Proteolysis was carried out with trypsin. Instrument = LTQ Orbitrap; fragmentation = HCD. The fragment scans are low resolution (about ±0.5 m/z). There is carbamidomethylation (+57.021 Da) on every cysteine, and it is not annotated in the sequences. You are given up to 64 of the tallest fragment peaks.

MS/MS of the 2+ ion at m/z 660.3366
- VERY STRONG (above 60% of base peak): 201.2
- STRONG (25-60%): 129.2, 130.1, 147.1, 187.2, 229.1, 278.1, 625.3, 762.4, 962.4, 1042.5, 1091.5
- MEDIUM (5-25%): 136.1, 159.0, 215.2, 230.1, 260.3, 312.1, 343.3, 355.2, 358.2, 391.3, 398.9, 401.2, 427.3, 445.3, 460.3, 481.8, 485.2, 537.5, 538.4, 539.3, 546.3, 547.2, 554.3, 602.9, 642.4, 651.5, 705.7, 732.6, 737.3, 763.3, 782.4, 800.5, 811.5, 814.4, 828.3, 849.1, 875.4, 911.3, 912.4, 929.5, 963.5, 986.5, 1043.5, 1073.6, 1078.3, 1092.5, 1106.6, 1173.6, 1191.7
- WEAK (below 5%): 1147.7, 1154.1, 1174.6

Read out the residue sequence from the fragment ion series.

The 2+ precursor ion, m/z 660.3366, has neutral mass 1318.659 Da.

Here is the y series, read from the C-terminus and starting from water plus a proton (19.018):
y1 147.1: +128.1 = K/Q
y2 278.1: +131.0 = M
y3 391.3: +113.2 = L/I
y5 625.3: +234.0 = a gap, perhaps A + Y, or F + S, or H + P, or M(+15.99) + S
y6 762.4: +137.1 = H
y7 875.4: +113.0 = L/I
y8 962.4: +87.0 = S
y9 1091.5: +129.1 = E
Going from the last y ion to the whole peptide (MH+): 228.2 = a gap, perhaps D + L/I, or E + V, or M + P, or N + N

b ladder (N-terminus first), start = proton (1.007):
b2 229.1: +228.1 = a gap, perhaps D + L/I, or E + V, or M + P, or N + N
b3 358.2: +129.1 = E
b4 445.3: +87.1 = S
b ion 782.4: +337.1 = a gap, not read here
b ion 929.5: +147.1 = F
b ion 1042.5: +113.0 = L/I
b ion 1173.6: +131.1 = M
MH+ minus water minus the last b ion: 128.1 = K/Q

Joining the ladders at b 782.4 and y 625.3: 87.0 = S

Result: [gap 228.1]ESLHSFLM(K/Q), incomplete where a mass is shown. I and L are not distinguished.

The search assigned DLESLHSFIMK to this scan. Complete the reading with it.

Gap 228.1 -> DL (228.111)
Whole peptide: calculated 1318.659 Da, measured 1318.659.

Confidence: 99%
Assignments: y1-H2O at 129.2, y1-NH3 at 130.1, y1 at 147.1, a2 at 201.2, b2 at 229.1, y2 at 278.1, b3 at 358.2, y3 at 391.3, b4-H2O at 427.3, b4 at 445.3, y8++ at 481.8, y9++ at 546.3, y10++ at 602.9, y5 at 625.3, precursor-H2O++ at 651.5, y6 at 762.4, y6 isotope at 763.3, b7 at 782.4, y7 at 875.4, b8-H2O at 911.3, b8-H2O isotope at 912.4, b8 at 929.5, y8 at 962.4, y8 isotope at 963.5, b9 at 1042.5, b9 isotope at 1043.5, y9-H2O at 1073.6, y9 at 1091.5, y9 isotope at 1092.5, b10 at 1173.6, b10 isotope at 1174.6